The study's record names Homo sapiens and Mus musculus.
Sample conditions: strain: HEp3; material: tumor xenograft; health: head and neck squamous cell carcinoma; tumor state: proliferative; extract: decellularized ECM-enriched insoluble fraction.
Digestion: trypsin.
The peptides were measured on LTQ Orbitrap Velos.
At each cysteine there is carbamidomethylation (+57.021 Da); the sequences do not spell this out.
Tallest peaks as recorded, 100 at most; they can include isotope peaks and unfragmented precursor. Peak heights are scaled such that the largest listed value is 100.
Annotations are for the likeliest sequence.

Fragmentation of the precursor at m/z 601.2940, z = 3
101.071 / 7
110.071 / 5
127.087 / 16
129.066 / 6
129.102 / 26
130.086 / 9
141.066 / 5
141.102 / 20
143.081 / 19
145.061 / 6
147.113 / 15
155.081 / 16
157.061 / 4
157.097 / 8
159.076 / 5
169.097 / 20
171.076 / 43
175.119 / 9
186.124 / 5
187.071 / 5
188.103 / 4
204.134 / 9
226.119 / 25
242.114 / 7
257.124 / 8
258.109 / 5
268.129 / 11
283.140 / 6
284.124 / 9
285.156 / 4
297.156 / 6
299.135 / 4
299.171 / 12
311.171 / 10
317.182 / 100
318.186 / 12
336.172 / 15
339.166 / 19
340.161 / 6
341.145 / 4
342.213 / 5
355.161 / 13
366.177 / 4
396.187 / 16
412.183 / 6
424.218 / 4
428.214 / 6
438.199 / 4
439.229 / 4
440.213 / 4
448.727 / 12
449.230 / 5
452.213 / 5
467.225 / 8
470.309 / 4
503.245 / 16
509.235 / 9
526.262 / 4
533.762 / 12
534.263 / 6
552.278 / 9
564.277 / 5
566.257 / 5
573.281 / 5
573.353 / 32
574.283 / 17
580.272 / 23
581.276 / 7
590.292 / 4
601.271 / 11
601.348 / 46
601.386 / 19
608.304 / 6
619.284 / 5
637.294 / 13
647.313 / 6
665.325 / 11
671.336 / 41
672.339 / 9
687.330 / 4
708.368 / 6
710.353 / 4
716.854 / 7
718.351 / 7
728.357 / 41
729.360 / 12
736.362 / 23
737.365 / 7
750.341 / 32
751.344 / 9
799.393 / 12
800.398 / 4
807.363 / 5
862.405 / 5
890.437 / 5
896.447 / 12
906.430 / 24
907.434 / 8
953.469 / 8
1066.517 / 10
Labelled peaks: 147.11 y1 | 204.13 y2 | 317.18 y3 | 503.25 y5 | 574.28 y6 | 671.34 y7 | 336.17 y7++ | 728.36 y8 | 799.39 y9 | 896.45 y10 | 448.73 y10++ | 953.47 y11 | 1066.52 y12 | 533.76 y12++ | 710.35 y17++ | 157.10 b2 | 440.21 b5 | 608.30 b7 | 665.33 b8 | 736.36 b9 | 906.43 b11 | 130.09 y1-NH3 | 186.12 y2-H2O | 299.17 y3-H2O | 428.21 y4-H2O | 590.29 b7-H2O | 647.31 b8-H2O | 718.35 b9-H2O | 129.10 a2 | 708.37 a9 | 101.07 internal AG-CO | 127.09 internal GP-CO | 129.07 internal AG | 141.10 internal PA-CO | 143.08 internal GP(+15.99)-CO | 155.08 internal GP | 159.08 internal GE-CO | 169.10 internal PA | 171.08 internal GP(+15.99) | 187.07 internal GE | 226.12 internal GPA | 242.11 internal GAP(+15.99) | 258.11 internal AGE | 268.13 internal P(+15.99)GP | 283.14 internal GPAG | 284.12 internal GP(+15.99)P(+15.99) | 297.16 internal PAGA | 299.14 internal GAP(+15.99)G | 339.17 internal P(+15.99)GPA | 341.15 internal GP(+15.99)P(+15.99)G | 355.16 internal PAGE | 396.19 internal P(+15.99)GPAG | 452.21 internal P(+15.99)P(+15.99)GPA | 467.23 internal P(+15.99)GPAGA | 509.24 internal P(+15.99)P(+15.99)GPAG | 318.19 y3 iso1 | 449.23 y10++ iso1 | 534.26 y12++ iso1 | 672.34 y7 iso1 | 729.36 y8 iso1 | 737.37 b9 iso1 | 800.40 y9 iso1 | 907.43 b11 iso1
Sequences that fit:
#1 VGP(+15.99)P(+15.99)GPAGAP(+15.99)GPAGPAGEP(+15.99)GK (60%)
#2 VGPP(+15.99)GP(+15.99)AGAP(+15.99)GPAGPAGEP(+15.99)GK (10%)
Precursor neutral mass: 1800.860 Da